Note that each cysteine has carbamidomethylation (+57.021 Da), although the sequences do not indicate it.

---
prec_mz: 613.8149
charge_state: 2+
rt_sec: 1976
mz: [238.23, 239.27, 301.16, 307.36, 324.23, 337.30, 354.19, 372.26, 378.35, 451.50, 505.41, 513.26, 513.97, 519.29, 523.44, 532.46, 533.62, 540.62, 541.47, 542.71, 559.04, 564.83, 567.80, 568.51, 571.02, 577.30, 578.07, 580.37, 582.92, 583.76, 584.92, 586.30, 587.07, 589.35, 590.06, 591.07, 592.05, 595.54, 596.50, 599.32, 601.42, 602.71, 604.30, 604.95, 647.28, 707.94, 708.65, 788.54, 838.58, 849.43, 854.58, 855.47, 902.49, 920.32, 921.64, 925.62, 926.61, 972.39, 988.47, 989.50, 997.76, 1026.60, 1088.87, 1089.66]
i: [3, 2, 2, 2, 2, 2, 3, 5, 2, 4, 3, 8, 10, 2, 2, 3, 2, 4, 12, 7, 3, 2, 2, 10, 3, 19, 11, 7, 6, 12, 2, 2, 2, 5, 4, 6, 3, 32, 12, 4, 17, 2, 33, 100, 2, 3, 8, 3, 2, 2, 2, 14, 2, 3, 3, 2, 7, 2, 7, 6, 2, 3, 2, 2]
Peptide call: AASAAFQENVGR(+6)
Confidence in the match: 99%
Mods: a heavy SILAC label on R12
Precursor mass error: +0.5 ppm
Share of listed intensity explained: 33%
Bonds covered: 6 of 11
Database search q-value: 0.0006
Protein: Tubulin-specific chaperone D (Tbcd, Q8BYA0)
Observed mass: 1225.615 Da
Identified fragments: y2 (238.23) | y3 (337.30) | b5-18 (354.19) | b5 (372.26) | b6 (519.29) | y5 (580.37) | p-18^2+ (604.95) | y7 (855.47) | y8 (926.61) | b10 (989.50)

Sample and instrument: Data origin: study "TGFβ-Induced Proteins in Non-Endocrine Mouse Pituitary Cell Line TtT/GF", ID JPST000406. The sample was prepared from Mus musculus. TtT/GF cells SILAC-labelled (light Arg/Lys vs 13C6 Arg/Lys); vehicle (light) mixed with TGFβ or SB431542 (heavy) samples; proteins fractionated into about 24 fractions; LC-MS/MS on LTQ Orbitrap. Recorded for this sample: strain: TtT/GF; material: cultured cells; silac mix: vehicle (light) and SB431542 TGFβ receptor I inhibitor (heavy); fraction: fraction 12. Peptides were produced with trypsin as the protease. Spectra from LTQ Orbitrap. Expect fragment mass errors of up to 0.5 m/z.